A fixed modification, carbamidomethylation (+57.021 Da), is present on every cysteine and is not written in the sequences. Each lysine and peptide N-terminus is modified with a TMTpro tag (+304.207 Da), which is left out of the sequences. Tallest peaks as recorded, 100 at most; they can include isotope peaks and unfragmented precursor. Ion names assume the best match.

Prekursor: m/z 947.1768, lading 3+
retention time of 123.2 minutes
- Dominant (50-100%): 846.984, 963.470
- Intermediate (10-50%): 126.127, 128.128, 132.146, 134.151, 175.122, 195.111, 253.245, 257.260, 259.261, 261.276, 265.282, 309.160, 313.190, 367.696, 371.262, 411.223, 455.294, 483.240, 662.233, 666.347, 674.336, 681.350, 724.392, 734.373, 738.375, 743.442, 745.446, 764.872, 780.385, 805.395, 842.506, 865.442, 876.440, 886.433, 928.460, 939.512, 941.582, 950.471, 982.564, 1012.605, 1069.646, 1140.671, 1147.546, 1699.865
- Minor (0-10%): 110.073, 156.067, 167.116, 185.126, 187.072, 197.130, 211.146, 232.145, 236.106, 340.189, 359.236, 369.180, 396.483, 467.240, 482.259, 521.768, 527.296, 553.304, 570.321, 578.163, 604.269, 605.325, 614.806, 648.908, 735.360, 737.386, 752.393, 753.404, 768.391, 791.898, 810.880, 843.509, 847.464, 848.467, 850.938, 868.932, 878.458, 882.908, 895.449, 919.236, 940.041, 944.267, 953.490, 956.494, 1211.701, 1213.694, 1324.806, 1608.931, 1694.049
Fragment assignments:
* 175.122 = y1+
* 359.236 = y3+
* 743.442 = y7+
* 842.506 = y8+
* 941.582 = y9+
* 1012.605 = y10+
* 1069.646 = y11+
* 1140.671 = y12+
* 1211.701 = y13+
* 1324.806 = y14+
* 846.984 = y18++
* 982.564 = y21++
* 605.325 = b3+
* 734.373 = b4+
* 805.395 = b5+
* 876.440 = b6+
* 963.470 = b7+
* 1147.546 = b9+
* 1699.865 = b15+
* 167.116 = internal PP-CO
* 195.111 = internal PP
* 197.130 = internal VP
* 313.190 = internal LAAG
* 369.180 = internal SPSP
* 482.259 = internal PPSSL
* 126.127 = tag reporter
* 128.128 = tag reporter
* 132.146 = tag reporter
* 134.151 = tag reporter
* 843.509 = y8+ M+1
Leading candidate: DGQEAASPSPPSSLAAGAVVPTSVIAR, firm
Mods: only the fixed ones
Formula: C116[13C]7H204N32[15N]2O42
Mass error: +1.3 ppm
Intensity explained: 49%
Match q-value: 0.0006

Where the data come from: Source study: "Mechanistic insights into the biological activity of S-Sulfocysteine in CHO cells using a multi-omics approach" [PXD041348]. Species of origin: Cricetulus griseus. Conditions of this sample: run type: fraction series; strain: CHO-K1 GS; material: cells; extract: tryptic peptides, high pH reversed-phase fraction; fraction: fraction 2. Enzymatic digestion was performed using trypsin. Instrument = timsTOF Pro.